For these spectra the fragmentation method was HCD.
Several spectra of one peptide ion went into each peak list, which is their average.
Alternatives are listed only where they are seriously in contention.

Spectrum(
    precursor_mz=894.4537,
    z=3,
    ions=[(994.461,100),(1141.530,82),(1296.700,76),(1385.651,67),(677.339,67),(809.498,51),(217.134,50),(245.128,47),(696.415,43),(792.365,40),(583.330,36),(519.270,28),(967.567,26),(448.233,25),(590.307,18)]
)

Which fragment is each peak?
217.13 = int PF-CO, 245.13 = int PF, 448.23 = y3, 519.27 = y4, 583.33 = b5, 590.31 = y5, 677.34 = y6, 696.42 = b6, 792.37 = y7, 809.50 = b7, 967.57 = b9, 994.46 = y9, 1141.53 = y10, 1296.70 = b13, 1385.65 = y12

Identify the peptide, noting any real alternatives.
NNRVVILSAGTGNPFFTTDSAAC[Carbamidomethyl]LR
Posterior probability: 0.99

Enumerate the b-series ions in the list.
b5, b6, b7, b9 and b13.

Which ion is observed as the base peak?
Peak m/z 994.461 -> y9: the last 9 residues (TTDSAACLR), charge 1+.

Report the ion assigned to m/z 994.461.
Ion y9 is the peak at m/z 994.461: the last 9 residues (TTDSAACLR), charge 1+.